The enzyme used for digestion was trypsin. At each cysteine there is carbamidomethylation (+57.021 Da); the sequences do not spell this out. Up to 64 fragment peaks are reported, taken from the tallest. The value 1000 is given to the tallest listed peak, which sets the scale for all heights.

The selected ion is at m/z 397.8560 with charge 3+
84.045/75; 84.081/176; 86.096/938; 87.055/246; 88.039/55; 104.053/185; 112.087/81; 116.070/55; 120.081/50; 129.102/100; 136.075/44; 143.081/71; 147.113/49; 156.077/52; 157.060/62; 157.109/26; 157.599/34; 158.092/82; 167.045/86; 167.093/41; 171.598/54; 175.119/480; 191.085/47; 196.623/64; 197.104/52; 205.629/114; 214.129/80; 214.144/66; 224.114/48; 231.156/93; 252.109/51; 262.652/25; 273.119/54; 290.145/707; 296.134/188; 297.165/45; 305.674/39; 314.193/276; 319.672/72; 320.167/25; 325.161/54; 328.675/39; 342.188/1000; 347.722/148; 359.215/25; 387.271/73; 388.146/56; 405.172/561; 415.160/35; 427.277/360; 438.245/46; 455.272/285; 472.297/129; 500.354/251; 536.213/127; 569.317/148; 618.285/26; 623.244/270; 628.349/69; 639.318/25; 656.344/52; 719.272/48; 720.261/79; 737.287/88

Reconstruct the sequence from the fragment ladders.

The precursor m/z of 397.8560 at charge 3+ translates to a neutral mass of 1190.546 Da.

The y ladder begins at 19.018 (water plus a proton) and is read from the C-terminus:
y1 175.119: +156.101 = R
y2 290.145: +115.026 = D
y3 405.172: +115.027 = D
y4 536.213: +131.041 = M
y5 623.244: +87.031 = S
y6 737.287: +114.043 = N
What is left from the last y ion to MH+: 454.27 = a gap of unknown composition

We read the b series from the N-terminus, starting from a proton (1.007):
b2 214.129: +213.122 = maybe G + R, or N + V; order not shown
b3 342.188: +128.059 = Q
b4 455.272: +113.084 = L/I
b5 569.317: +114.045 = N
b6 656.344: +87.027 = S

Reading, N- to C-terminus: [213.122]QLNSMDDR (unresolved stretches are given as masses). Leu and Ile weigh the same, so both are written L.

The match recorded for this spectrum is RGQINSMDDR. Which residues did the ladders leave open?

The gap of 213.122 is RG, calculated 213.123.
Calculated mass 1190.546 Da; observed 1190.546 Da.

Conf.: 0.99
Explained peaks: y1 175.119; y2 290.145; y3 405.172; y4 536.213; y5 623.244; y6 737.287; b2 214.129; b3 342.188; b3^2 171.598; b4 455.272; b5 569.317; b6 656.344; b6^2 328.675; y1-H2O 157.109; y1-NH3 158.092; y2-NH3 273.119; y3-NH3 388.146; y6-H2O 719.272; y6-NH3 720.261; b2-NH3 197.104; b3-NH3 325.161; b4-NH3 438.245; b6-NH3 639.318; b6-H2O^2 319.672; b6-NH3^2 320.167; a3 314.193; a4 427.277; a6 628.349; imm(Q-NH3) 84.045; imm(L/I) 86.096; imm(N) 87.055; imm(D) 88.039; imm(M) 104.053; imm(R-NH3) 112.087